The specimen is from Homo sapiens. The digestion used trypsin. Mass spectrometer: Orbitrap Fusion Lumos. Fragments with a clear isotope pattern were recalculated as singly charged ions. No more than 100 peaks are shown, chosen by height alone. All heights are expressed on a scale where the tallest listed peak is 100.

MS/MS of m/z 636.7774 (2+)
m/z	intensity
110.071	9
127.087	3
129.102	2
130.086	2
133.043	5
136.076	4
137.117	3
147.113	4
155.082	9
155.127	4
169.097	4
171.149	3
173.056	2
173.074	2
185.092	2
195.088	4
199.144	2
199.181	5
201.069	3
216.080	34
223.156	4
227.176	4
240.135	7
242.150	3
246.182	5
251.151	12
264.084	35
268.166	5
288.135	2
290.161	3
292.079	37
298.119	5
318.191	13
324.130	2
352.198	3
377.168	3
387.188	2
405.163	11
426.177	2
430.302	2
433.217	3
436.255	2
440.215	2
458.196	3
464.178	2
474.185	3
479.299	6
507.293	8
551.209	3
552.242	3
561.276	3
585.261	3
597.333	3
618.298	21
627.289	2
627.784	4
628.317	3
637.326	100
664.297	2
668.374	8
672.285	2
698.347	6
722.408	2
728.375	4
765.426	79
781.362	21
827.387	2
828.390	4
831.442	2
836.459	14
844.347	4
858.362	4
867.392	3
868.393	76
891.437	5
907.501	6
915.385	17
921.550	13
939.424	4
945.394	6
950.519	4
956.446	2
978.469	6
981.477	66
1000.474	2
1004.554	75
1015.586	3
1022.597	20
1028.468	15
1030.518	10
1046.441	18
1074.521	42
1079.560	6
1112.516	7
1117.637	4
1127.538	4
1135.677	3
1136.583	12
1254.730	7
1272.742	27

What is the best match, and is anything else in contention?
C(cam)MISYGGADYK(+8) (high, 99%)

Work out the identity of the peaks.
868.39 [y8]; 981.48 [y9]; 292.08 [b2]; 264.08 [a2]; 781.36 [y7]; 618.30 [y6]; 318.19 [y2]; 405.16 [b3]; 1112.52 [y10]; 133.04 [a1]; 155.13 [y1]; 136.08 [Y immonium]; 137.12 [y1-H2O]; 377.17 [a3]; 561.28 [y5]; 474.19 [b4-H2O]; 433.22 [y3]

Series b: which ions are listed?
b2 and b3.

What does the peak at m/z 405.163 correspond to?
At m/z 405.163 the ion is b3, which denotes the first 3 residues (CMI), charge 1+.